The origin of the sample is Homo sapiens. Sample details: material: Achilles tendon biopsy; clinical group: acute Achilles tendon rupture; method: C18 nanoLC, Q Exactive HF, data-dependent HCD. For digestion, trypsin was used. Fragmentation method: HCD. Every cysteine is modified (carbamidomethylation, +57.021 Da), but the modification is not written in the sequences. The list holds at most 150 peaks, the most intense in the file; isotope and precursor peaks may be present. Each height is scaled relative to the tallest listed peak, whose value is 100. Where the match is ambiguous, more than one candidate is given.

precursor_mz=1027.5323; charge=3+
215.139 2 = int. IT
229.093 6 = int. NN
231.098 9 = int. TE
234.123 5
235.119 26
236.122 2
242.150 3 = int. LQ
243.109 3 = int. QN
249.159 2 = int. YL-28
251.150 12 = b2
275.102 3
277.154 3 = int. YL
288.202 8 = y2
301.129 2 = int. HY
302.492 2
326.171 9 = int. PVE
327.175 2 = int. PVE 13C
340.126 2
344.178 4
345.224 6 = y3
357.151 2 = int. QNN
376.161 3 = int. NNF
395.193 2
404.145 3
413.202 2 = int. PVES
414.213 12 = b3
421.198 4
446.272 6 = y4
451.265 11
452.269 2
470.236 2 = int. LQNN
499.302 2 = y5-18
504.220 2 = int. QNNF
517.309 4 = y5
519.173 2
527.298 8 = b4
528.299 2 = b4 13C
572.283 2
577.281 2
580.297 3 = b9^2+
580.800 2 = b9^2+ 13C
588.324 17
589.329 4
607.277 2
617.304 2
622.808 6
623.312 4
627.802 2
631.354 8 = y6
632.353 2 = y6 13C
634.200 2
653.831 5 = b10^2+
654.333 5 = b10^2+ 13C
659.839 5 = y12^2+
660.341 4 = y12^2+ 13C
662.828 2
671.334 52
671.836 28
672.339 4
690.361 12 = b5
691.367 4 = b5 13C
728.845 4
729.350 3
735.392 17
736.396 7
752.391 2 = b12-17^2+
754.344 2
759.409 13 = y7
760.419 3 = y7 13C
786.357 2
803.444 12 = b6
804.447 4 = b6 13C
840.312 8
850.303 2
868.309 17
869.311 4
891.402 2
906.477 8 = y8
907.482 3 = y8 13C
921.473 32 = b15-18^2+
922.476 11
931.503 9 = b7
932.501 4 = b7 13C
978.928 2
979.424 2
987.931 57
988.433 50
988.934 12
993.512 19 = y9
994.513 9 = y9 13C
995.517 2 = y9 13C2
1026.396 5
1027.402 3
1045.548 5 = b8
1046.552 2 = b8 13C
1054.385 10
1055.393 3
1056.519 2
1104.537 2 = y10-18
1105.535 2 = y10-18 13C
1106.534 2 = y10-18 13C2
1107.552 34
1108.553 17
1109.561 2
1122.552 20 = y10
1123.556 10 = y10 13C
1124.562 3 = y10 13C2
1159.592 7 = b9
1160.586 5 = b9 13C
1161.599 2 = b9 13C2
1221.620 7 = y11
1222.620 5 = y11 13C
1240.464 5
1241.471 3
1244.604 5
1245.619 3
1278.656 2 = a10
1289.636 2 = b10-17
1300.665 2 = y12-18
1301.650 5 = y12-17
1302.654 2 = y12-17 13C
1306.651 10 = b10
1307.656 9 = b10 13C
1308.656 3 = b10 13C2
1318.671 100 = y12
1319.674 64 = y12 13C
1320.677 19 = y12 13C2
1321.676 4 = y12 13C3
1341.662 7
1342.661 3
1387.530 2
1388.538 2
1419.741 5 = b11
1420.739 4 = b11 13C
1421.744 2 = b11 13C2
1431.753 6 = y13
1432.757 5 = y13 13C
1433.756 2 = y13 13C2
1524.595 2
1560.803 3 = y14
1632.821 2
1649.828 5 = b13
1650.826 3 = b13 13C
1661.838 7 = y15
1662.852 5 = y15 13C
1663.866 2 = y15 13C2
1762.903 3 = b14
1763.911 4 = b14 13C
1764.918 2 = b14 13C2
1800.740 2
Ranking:
- IHYLYLQNNFITELPVESFQNATGLR (very high, 99%)
Error: -0.5 ppm | Share of listed intensity explained: 55% | Cleavages seen: 23 of 25 | Protein's organism: Homo sapiens | Measured neutral mass: 3079.575 Da | Order not fixed by the main ion series: I1-H2, L25-R26